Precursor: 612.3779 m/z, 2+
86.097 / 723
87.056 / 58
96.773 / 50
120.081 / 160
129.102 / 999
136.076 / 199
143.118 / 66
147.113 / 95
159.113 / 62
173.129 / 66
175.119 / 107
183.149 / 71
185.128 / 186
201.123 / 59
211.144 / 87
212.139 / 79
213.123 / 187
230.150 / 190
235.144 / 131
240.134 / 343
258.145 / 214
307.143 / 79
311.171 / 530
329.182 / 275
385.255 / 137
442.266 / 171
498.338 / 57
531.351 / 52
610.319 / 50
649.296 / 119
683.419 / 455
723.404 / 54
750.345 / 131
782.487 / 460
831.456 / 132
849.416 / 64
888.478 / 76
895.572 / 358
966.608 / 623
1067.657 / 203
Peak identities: y1 +R = 175.119, y3 +PI = 385.255, y4 +L = 498.338, y6 +AN = 683.419, y7 +V = 782.487, y8 +L = 895.572, y9 +A = 966.608, y10 +T = 1067.657, b2 +(cam)-VT = 258.145, b3 +A = 329.182, b4 +L = 442.266, b2-H2O = 240.134, b3-H2O = 311.171, a1 = 129.102, a2 = 230.150, internal-LP-CO = 183.149, internal-AL = 185.128, internal-LP = 211.144, immonium L/I = 86.097, immonium N = 87.056
Best hit: (cam)-VTALVANLPIR, favoured
Observed mass: 1222.741 Da

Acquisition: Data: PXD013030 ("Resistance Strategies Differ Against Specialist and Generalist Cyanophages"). Sample conditions: organism: Synechococcus; treatment: cyanophage infection. Proteolysis: trypsin. Spectra from Q Exactive, fragmentation method HCD.